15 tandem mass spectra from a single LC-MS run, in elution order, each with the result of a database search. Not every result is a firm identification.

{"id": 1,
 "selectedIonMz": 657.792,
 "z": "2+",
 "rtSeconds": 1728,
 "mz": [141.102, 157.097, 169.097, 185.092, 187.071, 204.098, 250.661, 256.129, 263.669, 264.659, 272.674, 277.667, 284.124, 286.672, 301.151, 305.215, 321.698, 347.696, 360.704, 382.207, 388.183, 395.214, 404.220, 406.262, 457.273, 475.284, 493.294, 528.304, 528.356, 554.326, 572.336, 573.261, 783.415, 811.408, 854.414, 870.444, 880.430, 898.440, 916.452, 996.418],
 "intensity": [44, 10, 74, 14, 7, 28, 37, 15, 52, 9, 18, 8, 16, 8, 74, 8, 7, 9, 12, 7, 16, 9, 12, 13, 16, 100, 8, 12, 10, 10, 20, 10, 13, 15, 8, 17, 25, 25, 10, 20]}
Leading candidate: [TMTpro]-TS[Phospho]PPC[Carbamidomethyl]SPAN (prob. 99%)
Molecular formula: C45[13C]7H85N12[15N]2O21PS
Monoisotopic mass: 1313.5648 Da
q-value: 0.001
Neutral mass: 1313.569 Da
Termini: one end was not made by the enzyme
Fragment assignments: {"187.071": "y2-NH3", "204.098": "y2", "256.129": "internal SPA", "284.124": "y3-NH3", "301.151": "y3", "305.215": "intact tag", "388.183": "y4", "406.262": "b1", "475.284": "b2-H3PO4", "572.336": "b3-H3PO4", "573.261": "b2", "916.452": "b6-H3PO4", "996.418": "b6-H2O"}

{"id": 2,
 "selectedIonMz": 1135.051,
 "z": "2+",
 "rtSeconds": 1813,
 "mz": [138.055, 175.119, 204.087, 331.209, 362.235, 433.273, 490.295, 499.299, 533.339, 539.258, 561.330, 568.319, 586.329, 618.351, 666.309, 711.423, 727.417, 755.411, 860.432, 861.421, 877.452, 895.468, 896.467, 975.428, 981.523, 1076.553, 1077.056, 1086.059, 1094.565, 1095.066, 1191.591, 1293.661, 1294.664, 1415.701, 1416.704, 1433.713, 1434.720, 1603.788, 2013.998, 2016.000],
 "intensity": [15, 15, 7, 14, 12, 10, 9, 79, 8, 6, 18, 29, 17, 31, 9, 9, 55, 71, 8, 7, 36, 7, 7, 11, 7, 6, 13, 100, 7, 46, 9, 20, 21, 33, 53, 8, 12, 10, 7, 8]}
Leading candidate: [TMTpro]-GAGAGHPGAGGAQPPDS[Phospho]PAGVR isolated at M+1 (prob. 99%)
Molecular formula: C86[13C]7H148N29[15N]2O33P
Monoisotopic mass: 2267.0769 Da
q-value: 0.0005
Neutral mass: 2268.087 Da (M+1 peak)
Fragment assignments: {"175.119": "y1", "331.209": "y3", "362.235": "b1", "433.273": "b2", "490.295": "b3", "499.299": "y5", "533.339": "a4", "561.330": "b4", "568.319": "y6-H3PO4", "618.351": "b5", "727.417": "a6", "755.411": "b6", "877.452": "y9-H3PO4", "975.428": "y9", "1076.553": "b11-H2O", "1094.565": "b11", "1293.661": "b13", "1294.664": "b13 13C", "1415.701": "y16-H3PO4", "1416.704": "y16-H3PO4 13C"}

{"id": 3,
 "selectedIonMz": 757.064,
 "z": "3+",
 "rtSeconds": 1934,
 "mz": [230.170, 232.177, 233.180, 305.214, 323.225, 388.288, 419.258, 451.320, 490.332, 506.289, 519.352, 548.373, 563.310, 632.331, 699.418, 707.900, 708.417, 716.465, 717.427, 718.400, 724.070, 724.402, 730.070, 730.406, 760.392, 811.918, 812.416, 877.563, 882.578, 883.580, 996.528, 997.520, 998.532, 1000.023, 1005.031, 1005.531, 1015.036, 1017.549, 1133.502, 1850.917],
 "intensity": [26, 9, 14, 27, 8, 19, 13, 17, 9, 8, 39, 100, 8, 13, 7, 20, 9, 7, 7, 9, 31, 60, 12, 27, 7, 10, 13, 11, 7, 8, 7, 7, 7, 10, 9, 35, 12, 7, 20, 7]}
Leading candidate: [TMTpro]-NSGS[Phospho]QEEDGK[TMTpro]PK[TMTpro] isolated at M+1 (prob. 99%)
Molecular formula: C74[13C]21H158N19[15N]6O35P
Monoisotopic mass: 2267.1616 Da
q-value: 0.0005
Neutral mass: 2268.170 Da (M+1 peak)
Fragment assignments: {"305.214": "intact tag", "419.258": "b1", "451.320": "y1", "506.289": "b2", "519.352": "y4++", "548.373": "y2", "563.310": "b3", "632.331": "b4-H3PO4", "724.070": "p-H3PO4+++", "724.402": "p-H3PO4+++ 13C", "760.392": "b5-H3PO4", "811.918": "b10-H3PO4++", "812.416": "b10-H3PO4++ 13C", "1133.502": "b8-H3PO4"}

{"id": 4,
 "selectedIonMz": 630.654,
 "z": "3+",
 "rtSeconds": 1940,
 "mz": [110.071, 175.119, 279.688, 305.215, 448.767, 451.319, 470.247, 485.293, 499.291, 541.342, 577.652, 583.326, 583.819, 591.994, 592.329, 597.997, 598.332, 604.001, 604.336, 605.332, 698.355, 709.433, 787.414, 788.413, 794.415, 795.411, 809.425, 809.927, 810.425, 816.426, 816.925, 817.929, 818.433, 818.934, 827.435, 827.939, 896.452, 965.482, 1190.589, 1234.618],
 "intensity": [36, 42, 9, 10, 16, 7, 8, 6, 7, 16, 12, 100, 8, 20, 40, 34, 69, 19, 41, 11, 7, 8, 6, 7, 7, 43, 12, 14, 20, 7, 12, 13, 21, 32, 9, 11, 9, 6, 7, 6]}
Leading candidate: [TMTpro]-PRPATS[Phospho]TPDLASHR (prob. 90%); else [TMTpro]-PRPAT[Phospho]STPDLASHR (prob. 5%)
Molecular formula: C71[13C]7H130N23[15N]2O27P
Monoisotopic mass: 1888.9481 Da
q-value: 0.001
Neutral mass: 1888.940 Da
Fragment assignments under the best match: {"110.071": "H immonium", "175.119": "y1", "279.688": "b2++", "305.215": "intact tag", "448.767": "b6-H3PO4++", "470.247": "y4", "499.291": "b7-H3PO4++", "541.342": "b2-NH3", "583.326": "y5", "597.997": "p-H3PO4+++", "598.332": "p-H3PO4+++ 13C", "605.332": "b9-H3PO4++", "698.355": "y6", "709.433": "b4-NH3", "795.411": "y7", "896.452": "y8", "965.482": "y9-H3PO4", "1234.618": "y12-H3PO4"}

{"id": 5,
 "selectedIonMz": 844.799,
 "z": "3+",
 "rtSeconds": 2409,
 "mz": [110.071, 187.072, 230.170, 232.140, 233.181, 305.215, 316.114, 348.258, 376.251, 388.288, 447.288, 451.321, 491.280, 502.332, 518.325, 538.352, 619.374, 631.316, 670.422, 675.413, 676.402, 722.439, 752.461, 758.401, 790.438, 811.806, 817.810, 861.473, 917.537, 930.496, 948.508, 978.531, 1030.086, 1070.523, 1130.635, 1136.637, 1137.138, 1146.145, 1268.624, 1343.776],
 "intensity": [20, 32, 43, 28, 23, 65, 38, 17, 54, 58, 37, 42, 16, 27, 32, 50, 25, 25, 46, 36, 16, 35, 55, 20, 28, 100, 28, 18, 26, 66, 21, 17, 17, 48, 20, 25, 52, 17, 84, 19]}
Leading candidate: [TMTpro]-AAATGNAS[Phospho]PGK[TMTpro]LEHSK[TMTpro] isolated at M+1 (prob. 99%)
Molecular formula: C88[13C]21H183N24[15N]6O35P
Monoisotopic mass: 2530.3726 Da
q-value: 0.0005
Neutral mass: 2531.375 Da (M+1 peak)
Fragment assignments: {"110.071": "H immonium", "305.215": "intact tag", "348.258": "a1", "376.251": "b1", "447.288": "b2", "451.321": "y1", "518.325": "b3", "538.352": "y2", "619.374": "b4", "675.413": "y3", "752.461": "y8++", "790.438": "b6", "811.806": "p-H3PO4+++", "861.473": "b7", "917.537": "y5", "930.496": "b8-H3PO4"}

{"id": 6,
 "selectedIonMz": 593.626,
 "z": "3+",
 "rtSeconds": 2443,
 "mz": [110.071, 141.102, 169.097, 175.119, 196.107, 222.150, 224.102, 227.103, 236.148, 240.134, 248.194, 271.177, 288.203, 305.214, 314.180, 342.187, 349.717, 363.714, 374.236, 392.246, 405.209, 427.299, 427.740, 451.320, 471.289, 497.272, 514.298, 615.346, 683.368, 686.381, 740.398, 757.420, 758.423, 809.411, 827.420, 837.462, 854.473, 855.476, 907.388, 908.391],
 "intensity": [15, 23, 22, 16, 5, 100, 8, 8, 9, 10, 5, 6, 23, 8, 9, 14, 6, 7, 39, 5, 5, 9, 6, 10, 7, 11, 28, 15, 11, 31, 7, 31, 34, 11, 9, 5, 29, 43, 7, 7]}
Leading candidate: [TMTpro]-S[Phospho]PPDGSPAATPEIR (prob. 99%)
Molecular formula: C67[13C]7H121N18[15N]2O28P
Monoisotopic mass: 1777.8572 Da
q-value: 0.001
Neutral mass: 1777.856 Da
Termini: one end was not made by the enzyme
Fragment assignments: {"175.119": "y1", "240.134": "internal PAA", "271.177": "y2-NH3", "288.203": "y2", "305.214": "intact tag", "427.740": "y8++", "471.289": "b2-H3PO4", "497.272": "y4-NH3", "514.298": "y4", "615.346": "y5", "683.368": "b4-H3PO4", "686.381": "y6", "757.420": "y7", "827.420": "b6-H3PO4", "854.473": "y8", "907.388": "b6-H2O", "908.391": "b6-H2O 13C"}

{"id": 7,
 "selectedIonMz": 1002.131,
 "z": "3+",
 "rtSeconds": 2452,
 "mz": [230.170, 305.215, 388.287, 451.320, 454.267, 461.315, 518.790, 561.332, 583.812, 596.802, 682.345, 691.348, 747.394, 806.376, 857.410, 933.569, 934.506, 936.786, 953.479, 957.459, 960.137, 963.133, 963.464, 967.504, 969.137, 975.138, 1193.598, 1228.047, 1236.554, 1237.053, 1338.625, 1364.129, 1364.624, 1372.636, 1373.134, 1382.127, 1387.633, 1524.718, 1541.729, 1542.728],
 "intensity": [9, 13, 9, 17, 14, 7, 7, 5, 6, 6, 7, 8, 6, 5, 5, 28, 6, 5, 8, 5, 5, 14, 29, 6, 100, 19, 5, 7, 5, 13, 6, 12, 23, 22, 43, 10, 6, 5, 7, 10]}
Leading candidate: [TMTpro]-RIAC[Carbamidomethyl]EEEFSDS[Phospho]EEEGEGGRK[TMTpro] isolated at M+2 (prob. 80%); else [TMTpro]-RIAC[Carbamidomethyl]EEEFS[Phospho]DSEEEGEGGRK[TMTpro] isolated at M+2 (prob. 5%)
Neutral mass: 3003.371 Da (M+2 peak)
Fragment assignments under the best match: {"305.215": "intact tag", "451.320": "y1", "454.267": "y6++", "461.315": "b1", "518.790": "y7++", "596.802": "b7++", "682.345": "y10-H3PO4++", "934.506": "b5", "1541.729": "b10", "1542.728": "b10 13C"}

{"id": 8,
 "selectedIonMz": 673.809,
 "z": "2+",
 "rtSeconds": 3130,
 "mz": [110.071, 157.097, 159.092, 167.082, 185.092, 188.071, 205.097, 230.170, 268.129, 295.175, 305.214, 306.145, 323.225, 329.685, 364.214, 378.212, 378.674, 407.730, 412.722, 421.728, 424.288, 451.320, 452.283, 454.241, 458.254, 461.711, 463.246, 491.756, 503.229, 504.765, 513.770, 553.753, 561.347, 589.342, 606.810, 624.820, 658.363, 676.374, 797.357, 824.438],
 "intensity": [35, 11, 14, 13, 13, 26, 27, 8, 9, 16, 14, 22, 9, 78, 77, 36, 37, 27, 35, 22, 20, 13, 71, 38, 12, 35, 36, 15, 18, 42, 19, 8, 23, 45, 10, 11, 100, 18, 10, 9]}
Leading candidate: [TMTpro]-FHS[Phospho]PSTTW (prob. 98%)
Molecular formula: C53[13C]7H85N12[15N]2O19P
Monoisotopic mass: 1345.6029 Da
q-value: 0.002
Neutral mass: 1345.603 Da
Termini: one end was not made by the enzyme
Fragment assignments: {"110.071": "H immonium", "157.097": "internal PS-CO", "159.092": "W immonium", "167.082": "internal PS-H2O", "185.092": "internal PS", "205.097": "y1", "305.214": "intact tag", "306.145": "y2", "378.212": "b4-H3PO4++", "421.728": "b5-H3PO4++", "424.288": "a1", "452.283": "b1", "461.711": "b5-H2O++", "561.347": "a2", "589.342": "b2", "624.820": "p-H3PO4++", "658.363": "b3-H3PO4", "797.357": "y7-H3PO4"}

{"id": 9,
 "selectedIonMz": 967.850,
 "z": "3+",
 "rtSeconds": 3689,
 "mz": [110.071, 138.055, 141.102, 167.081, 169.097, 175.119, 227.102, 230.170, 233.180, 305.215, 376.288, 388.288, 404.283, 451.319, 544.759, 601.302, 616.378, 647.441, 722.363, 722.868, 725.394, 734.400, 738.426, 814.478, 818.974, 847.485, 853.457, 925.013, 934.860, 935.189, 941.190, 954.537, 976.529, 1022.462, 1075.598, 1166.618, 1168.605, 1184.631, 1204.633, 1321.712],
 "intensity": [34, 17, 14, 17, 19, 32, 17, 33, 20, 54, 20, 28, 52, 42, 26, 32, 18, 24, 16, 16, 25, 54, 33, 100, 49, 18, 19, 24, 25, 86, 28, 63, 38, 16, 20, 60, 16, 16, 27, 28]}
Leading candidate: [TMTpro]-VSQDLEVEK[TMTpro]PDAS[Phospho]PTSLQLR isolated at M+1 (prob. 99%)
Molecular formula: C110[13C]14H209N28[15N]4O44P
Monoisotopic mass: 2899.5189 Da
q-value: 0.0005
Neutral mass: 2900.528 Da (M+1 peak)
Fragment assignments: {"175.119": "y1", "305.215": "intact tag", "376.288": "a1", "404.283": "b1", "616.378": "y5", "734.400": "b4", "814.478": "y7", "818.974": "b9++", "847.485": "b5", "925.013": "b11++", "934.860": "p-H3PO4+++", "935.189": "p-H3PO4+++ 13C", "954.537": "y9-H3PO4", "976.529": "b6", "1075.598": "b7", "1166.618": "y11-H3PO4", "1204.633": "b8"}

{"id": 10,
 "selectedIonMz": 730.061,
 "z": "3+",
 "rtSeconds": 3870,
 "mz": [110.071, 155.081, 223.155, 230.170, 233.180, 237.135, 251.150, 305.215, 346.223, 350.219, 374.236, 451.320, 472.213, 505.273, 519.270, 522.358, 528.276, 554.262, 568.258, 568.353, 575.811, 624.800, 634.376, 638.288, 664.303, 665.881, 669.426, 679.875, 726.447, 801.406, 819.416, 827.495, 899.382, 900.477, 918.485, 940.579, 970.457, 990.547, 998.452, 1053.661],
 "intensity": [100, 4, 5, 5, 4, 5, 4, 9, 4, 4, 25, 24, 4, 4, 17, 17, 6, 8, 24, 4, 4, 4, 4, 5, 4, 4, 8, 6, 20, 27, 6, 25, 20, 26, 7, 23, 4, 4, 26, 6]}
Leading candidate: [TMTpro]-S[Phospho]PSAGDVHILTGFAK[TMTpro] (prob. 99%)
Molecular formula: C83[13C]14H157N20[15N]4O30P
Monoisotopic mass: 2187.1586 Da
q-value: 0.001
Neutral mass: 2187.161 Da
Fragment assignments: {"110.071": "H immonium", "223.155": "internal HI-CO", "237.135": "internal VH", "251.150": "internal HI", "305.215": "intact tag", "350.219": "internal VHI", "451.320": "y1", "472.213": "b1", "519.270": "b8-H3PO4++", "522.358": "y2", "568.258": "b8++", "575.811": "b9-H3PO4++", "624.800": "b9++", "638.288": "b3-H2O", "669.426": "y3", "726.447": "y4", "801.406": "b6-H3PO4", "827.495": "y5", "899.382": "b6", "900.477": "b7-H3PO4", "940.579": "y6", "970.457": "a7", "998.452": "b7", "1053.661": "y7"}

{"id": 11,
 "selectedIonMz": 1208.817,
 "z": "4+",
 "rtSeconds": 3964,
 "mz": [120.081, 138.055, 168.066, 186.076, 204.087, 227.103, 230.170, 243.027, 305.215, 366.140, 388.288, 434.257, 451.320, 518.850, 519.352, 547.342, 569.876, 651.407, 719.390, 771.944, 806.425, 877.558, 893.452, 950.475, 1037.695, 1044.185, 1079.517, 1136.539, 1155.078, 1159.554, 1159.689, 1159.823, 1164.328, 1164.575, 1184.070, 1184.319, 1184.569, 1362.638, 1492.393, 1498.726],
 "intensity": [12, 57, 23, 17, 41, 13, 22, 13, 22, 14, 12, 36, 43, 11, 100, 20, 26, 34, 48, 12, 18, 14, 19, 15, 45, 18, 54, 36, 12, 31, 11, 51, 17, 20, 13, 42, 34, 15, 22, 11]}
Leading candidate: [TMTpro]-Q[Deamidated]LGDSSGEGPEFVEEEEEVALRS[Phospho]DS[Phospho]EGSDYTPGK[TMTpro]K[TMTpro] isolated at M+1 (prob. 90%)
Molecular formula: C181[13C]21H317N43[15N]6O82P2
Monoisotopic mass: 4830.2143 Da
Neutral mass: 4831.239 Da (M+1 peak)
Fragment assignments: {"120.081": "F immonium", "227.103": "internal PE", "305.215": "intact tag", "434.257": "b1", "451.320": "y1", "519.352": "y4++", "547.342": "b2", "569.876": "y5++", "651.407": "y6++", "719.390": "b4", "771.944": "y9-H2O++", "806.425": "b5", "893.452": "b6", "950.475": "b7", "1037.695": "y4", "1079.517": "b8", "1136.539": "b9", "1184.070": "p-H3PO4++++", "1184.319": "p-H3PO4++++ 13C", "1184.569": "p-H3PO4++++ 13C2", "1362.638": "b11", "1498.726": "y21-H3PO4++"}

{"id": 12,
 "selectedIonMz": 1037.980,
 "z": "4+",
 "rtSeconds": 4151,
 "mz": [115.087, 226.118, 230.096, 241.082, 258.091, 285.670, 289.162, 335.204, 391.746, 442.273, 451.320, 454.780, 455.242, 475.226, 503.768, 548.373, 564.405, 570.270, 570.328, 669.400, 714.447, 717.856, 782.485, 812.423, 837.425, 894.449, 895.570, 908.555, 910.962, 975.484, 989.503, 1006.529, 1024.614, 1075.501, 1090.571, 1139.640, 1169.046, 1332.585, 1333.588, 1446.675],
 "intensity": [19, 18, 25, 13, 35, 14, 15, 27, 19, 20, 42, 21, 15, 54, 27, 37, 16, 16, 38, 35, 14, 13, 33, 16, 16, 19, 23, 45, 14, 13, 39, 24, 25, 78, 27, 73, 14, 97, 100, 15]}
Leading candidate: [TMTpro]-HQVLLEDPEQEGS[Phospho]AEEEELGVLPC[Carbamidomethyl]PSTSLDGENR isolated at M+1 (prob. 75%); else [TMTpro]-HQVLLEDPEQ[Deamidated]EGS[Phospho]AEEEELGVLPC[Carbamidomethyl]PSTSLDGENR (prob. 15%)
Neutral mass: 4147.891 Da (M+1 peak)
Fragment assignments under the best match: {"230.096": "internal PC[Carbamidomethyl]-CO", "258.091": "internal PC[Carbamidomethyl]", "285.670": "b2++", "289.162": "y2", "335.204": "b3++", "391.746": "b4++", "442.273": "b1", "475.226": "y4", "570.328": "b2", "669.400": "b3", "782.485": "b4", "895.570": "b5", "1024.614": "b6", "1075.501": "y10", "1139.640": "b7", "1332.585": "y12", "1333.588": "y12 13C"}

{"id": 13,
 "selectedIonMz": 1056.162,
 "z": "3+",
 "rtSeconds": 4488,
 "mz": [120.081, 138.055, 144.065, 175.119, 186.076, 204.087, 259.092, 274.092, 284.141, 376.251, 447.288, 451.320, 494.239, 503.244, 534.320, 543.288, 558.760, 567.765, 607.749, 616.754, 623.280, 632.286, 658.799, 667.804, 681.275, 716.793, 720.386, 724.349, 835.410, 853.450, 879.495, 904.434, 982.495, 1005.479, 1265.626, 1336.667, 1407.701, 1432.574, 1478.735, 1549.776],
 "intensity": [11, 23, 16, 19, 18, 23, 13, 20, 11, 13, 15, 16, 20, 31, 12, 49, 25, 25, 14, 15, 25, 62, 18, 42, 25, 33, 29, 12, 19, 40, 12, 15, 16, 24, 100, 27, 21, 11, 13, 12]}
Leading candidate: [TMTpro]-AASGEDS[Phospho]TEEALAAAAAPWEGGPVPGVDR isolated at M+1 (prob. 85%); else [TMTpro]-AASGEDST[Phospho]EEALAAAAAPWEGGPVPGVDR isolated at M+1 (prob. 10%)
Molecular formula: C126[13C]7H207N34[15N]2O51P
Monoisotopic mass: 3164.4624 Da
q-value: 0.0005
Neutral mass: 3165.464 Da (M+1 peak)
Fragment assignments under the best match: {"175.119": "y1", "259.092": "internal EE", "284.141": "internal PW", "376.251": "b1", "447.288": "b2", "534.320": "b3", "543.288": "y5", "720.386": "b5", "835.410": "b6", "853.450": "y9", "904.434": "b7-H3PO4", "982.495": "y10", "1005.479": "b8-H3PO4", "1265.626": "y12", "1336.667": "y13", "1407.701": "y14", "1432.574": "b11", "1478.735": "y15", "1549.776": "y16"}

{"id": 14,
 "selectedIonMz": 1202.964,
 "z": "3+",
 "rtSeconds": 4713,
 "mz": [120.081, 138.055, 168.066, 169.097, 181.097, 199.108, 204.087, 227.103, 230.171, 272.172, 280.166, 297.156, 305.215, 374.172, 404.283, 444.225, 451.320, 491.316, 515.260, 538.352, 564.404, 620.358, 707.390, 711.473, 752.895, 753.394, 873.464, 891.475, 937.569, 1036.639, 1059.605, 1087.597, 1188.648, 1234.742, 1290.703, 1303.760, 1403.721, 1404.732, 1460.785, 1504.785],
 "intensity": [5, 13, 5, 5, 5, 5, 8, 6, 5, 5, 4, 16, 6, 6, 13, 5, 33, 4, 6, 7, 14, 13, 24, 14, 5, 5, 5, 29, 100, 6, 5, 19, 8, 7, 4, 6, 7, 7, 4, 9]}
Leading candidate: [TMTpro]-VSESPSPVTTNTPAQFASVS[Phospho]PTVPEFLK[TMTpro] isolated at M+1 (prob. 95%)
Molecular formula: C147[13C]14H256N33[15N]4O53P
Monoisotopic mass: 3604.8563 Da
Neutral mass: 3605.870 Da (M+1 peak)
Fragment assignments: {"120.081": "F immonium", "169.097": "internal PA", "181.097": "internal TP-H2O", "199.108": "internal TP", "227.103": "internal PE", "297.156": "internal PAQ", "305.215": "intact tag", "374.172": "internal PEF", "404.283": "b1", "444.225": "internal PAQF", "451.320": "y1", "491.316": "b2", "515.260": "internal PAQFA", "564.404": "y2", "620.358": "b3", "707.390": "b4", "711.473": "y3", "873.464": "b6-H2O", "891.475": "b6", "937.569": "y5", "1036.639": "y6", "1059.605": "a8", "1087.597": "b8", "1188.648": "b9", "1234.742": "y8", "1303.760": "y9-H3PO4", "1504.785": "b12"}

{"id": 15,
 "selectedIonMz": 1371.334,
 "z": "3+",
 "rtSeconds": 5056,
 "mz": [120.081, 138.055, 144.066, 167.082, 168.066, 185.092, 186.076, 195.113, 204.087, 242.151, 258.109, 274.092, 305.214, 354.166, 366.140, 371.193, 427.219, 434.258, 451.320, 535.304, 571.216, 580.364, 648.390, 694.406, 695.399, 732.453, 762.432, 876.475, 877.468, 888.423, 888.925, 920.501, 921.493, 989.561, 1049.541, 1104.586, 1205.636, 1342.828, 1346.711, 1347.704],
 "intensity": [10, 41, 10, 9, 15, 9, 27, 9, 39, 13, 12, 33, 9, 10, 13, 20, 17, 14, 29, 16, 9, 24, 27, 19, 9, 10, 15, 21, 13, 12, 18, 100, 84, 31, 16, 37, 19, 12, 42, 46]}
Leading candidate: [TMTpro]-ETINNLDTSS[Phospho]SDFTILQEIEEPSLEPENEK[TMTpro] isolated at M+2 (prob. 30%); else [TMTpro]-ETINNLDTS[Phospho]SSDFTILQEIEEPSLEPENEK[TMTpro] isolated at M+2 (prob. 25%); else [TMTpro]-ETINNLDTSSS[Phospho]DFTILQEIEEPSLEPENEK[TMTpro] isolated at M+2 (prob. 25%); else [TMTpro]-ETINNLDTSSSDFT[Phospho]ILQEIEEPSLEPENEK[TMTpro] isolated at M+2 (prob. 10%)
Neutral mass: 4110.980 Da (M+2 peak)
Fragment assignments under the best match: {"120.081": "F immonium", "167.082": "internal PS-H2O", "185.092": "internal PS", "242.151": "internal LQ", "258.109": "internal QE", "305.214": "intact tag", "371.193": "internal LQE", "427.219": "internal EPSL", "434.258": "b1", "451.320": "y1", "535.304": "b2", "580.364": "y2", "648.390": "b3", "694.406": "y3", "762.432": "b4", "876.475": "b5", "920.501": "y5", "989.561": "b6", "1049.541": "y6", "1104.586": "b7", "1205.636": "b8", "1346.711": "y9", "1347.704": "y9 13C"}

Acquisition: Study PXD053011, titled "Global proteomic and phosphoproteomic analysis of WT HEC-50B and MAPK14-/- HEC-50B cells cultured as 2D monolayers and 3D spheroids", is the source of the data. The sample was sourced from Homo sapiens. The study asks how 3D spheroid culture, which mimics malignant peritoneal effusion, changes the proteome and phosphoproteome of high grade endometrial carcinoma cells, and whether the kinase MAPK14 (p38a) is needed for these changes. Wild type and MAPK14 knockout HEC-50B cells were grown as 2D monolayers or 3D spheroids for 12 days in biological triplicate, then TMTpro 16plex labelled and pooled. These runs are the phosphopeptide-enriched fractions of the pooled plex. CSK lysis, reduction/alkylation, LysC/trypsin digestion, TMTpro 16plex labelling, pooling, high pH reversed-phase fractionation, Fe-NTA phosphopeptide enrichment; nanoLC on Aurora C18, 100 min gradient, Orbitrap Exploris 480 turboTMTpro, HCD. Conditions of this sample: strain: HEC-50B; material: cells; time: 12 days culture; extract: phosphopeptides (Fe-NTA enrichment); mixed conditions: wild type and MAPK14 knockout, 2D monolayer and 3D spheroid; fraction: 4. Digestion was done with trypsin. Instrument used: Orbitrap Exploris 480. Fragmentation used: HCD.